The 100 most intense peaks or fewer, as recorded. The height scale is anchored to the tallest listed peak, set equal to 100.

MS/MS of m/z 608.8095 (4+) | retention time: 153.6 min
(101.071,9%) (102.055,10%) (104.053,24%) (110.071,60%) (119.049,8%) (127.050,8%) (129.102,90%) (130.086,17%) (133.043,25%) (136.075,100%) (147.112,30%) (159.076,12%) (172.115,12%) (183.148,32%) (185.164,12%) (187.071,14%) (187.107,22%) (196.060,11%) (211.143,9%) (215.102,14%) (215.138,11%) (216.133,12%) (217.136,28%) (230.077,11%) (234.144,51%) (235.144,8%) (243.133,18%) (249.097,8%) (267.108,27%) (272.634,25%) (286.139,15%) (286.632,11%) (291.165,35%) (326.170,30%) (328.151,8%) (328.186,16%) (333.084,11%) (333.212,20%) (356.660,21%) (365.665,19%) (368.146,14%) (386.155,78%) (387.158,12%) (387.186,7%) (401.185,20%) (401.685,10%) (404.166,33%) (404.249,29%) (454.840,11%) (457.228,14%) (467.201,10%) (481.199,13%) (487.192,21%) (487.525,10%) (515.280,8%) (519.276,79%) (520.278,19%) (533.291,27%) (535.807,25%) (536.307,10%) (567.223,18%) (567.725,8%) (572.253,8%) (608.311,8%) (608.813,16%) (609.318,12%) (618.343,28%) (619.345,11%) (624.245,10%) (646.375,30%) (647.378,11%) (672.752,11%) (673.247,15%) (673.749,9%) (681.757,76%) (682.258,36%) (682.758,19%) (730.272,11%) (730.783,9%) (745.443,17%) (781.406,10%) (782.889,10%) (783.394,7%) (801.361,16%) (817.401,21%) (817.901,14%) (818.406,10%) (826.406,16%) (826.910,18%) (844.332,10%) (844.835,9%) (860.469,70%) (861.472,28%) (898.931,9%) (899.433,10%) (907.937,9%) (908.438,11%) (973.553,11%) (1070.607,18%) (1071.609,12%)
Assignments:
  147.112 y1
  234.144 y2
  333.212 y3
  519.276 y5
  618.343 y6
  781.406 y7
  782.889 b13++
  826.406 b14++
  907.937 b15++
  129.102 y1-H2O
  130.086 y1-NH3
  216.133 y2-H2O
  817.401 b14-H2O++
  898.931 b15-H2O++
  217.136 a2
  286.139 internal VGE
  387.186 internal KEE
  101.071 immonium Q
  102.055 immonium E
  104.053 immonium M
  110.071 immonium H
  136.075 immonium Y
  520.278 y5 isotope
  619.345 y6 isotope
  783.394 b13++ isotope
  817.901 b14-H2O++ isotope
  818.406 b14-H2O++ 2nd isotope
  826.910 b14++ isotope
  899.433 b15-H2O++ isotope
  908.438 b15++ isotope
Hits:
  MLKEELQQLHEQGSYVGEVSK (confidence 0.99)
Molecular formula: C105H170N28O36S; Theoretical neutral mass: 2431.2053 Da; Precursor mass error: +1.5 ppm; Intensity explained: 37%; Backbone bonds with an ion: 7 of 20; Species: Brugia malayi; Neutral mass: 2431.209 Da
Probably mixed in: HEHPATGAC(cam)GDNDPIDVIEIGSK (4+), giving b2 267.108, y3 291.165, b3 404.166, y4 404.249, y5 533.291, b5 572.253, y6 646.375, y7 745.443, b8 801.361, y8 860.469, y9 973.553, y10 1070.607

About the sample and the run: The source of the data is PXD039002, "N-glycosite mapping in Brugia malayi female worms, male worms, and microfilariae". The sample comes from Brugia malayi. Sample conditions: material: whole worms; time: adult male; treatment: PNGase F deglycosylation in 18O water; extract: total tryptic peptides (no enrichment). Peptides were produced with trypsin as the protease. Spectra from Q Exactive.